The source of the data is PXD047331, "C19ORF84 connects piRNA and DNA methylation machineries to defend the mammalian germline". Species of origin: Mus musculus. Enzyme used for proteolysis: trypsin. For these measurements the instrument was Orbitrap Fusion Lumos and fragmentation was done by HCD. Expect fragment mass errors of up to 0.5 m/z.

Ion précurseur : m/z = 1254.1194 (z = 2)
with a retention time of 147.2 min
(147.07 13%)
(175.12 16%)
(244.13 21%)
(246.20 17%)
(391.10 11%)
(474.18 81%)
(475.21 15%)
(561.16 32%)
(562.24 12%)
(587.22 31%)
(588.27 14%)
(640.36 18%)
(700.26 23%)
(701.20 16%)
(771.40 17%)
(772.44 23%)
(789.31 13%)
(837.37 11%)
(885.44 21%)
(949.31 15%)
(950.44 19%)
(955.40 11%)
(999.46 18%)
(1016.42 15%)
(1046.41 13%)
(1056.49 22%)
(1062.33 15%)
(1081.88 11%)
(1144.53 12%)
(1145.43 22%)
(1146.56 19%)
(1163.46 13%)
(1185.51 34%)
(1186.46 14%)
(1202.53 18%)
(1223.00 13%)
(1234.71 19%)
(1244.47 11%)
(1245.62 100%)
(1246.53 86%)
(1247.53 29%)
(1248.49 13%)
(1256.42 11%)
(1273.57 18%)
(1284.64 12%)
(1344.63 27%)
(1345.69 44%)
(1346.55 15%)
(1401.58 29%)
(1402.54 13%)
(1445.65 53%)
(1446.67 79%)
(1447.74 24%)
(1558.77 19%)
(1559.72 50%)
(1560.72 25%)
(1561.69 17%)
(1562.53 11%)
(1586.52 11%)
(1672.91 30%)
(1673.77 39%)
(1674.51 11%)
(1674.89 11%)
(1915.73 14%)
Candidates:
1. DSGSVM[Oxidation]QDLLTVTQNLEVSETPK	99%
Bond coverage: 10 of 22
Organism: Mus musculus
Explained peaks:
y1: 147.07
a2: 175.12
y2: 244.13
y4: 474.18
y4 isotope: 475.21
y5: 561.16
y5 isotope: 562.24
y7: 789.31
y8-NH3: 885.44
b9: 949.31
y9-NH3: 999.46
y9: 1016.42
b10: 1062.33
y10: 1144.53
b11-H2O: 1145.43
b11-H2O isotope: 1146.56
b11: 1163.46
b12-H2O: 1244.47
y12: 1344.63
y13: 1445.65
y14: 1558.77